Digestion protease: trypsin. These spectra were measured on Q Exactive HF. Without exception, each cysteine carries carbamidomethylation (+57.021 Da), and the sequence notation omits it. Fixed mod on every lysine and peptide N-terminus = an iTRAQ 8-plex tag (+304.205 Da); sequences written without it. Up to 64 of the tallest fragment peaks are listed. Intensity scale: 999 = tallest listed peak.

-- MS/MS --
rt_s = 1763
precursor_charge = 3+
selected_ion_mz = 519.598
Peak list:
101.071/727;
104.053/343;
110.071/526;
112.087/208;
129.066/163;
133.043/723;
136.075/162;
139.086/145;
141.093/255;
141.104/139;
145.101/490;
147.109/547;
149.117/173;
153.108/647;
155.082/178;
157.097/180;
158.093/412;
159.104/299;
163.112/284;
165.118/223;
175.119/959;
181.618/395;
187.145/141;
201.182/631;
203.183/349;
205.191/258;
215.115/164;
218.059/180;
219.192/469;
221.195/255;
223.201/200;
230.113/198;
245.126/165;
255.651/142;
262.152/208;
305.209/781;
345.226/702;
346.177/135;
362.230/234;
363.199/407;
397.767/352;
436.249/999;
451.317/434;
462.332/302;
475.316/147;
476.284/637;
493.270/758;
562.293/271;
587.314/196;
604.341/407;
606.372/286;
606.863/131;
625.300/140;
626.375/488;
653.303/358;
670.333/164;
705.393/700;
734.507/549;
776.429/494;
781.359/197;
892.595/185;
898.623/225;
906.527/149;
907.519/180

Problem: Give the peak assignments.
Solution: 175.119 y1 +R | 262.152 y2 +S | 363.199 y3 +T | 476.284 y4 +L | 604.341 y5 +Q | 705.393 y6 +T | 776.429 y7 +A | 436.249 b1 +M | 493.270 b2 +G | 653.303 b3 +C | 781.359 b4 +Q | 158.093 y1-NH3 | 245.126 y2-NH3 | 346.177 y3-NH3 | 587.314 y5-NH3 | 625.300 a3 | 101.071 Imm-Q | 104.053 Imm-M | 112.087 Imm-R-NH3 | 133.043 Imm-C(cam)

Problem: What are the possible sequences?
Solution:
* MGCQATQLTSR: very high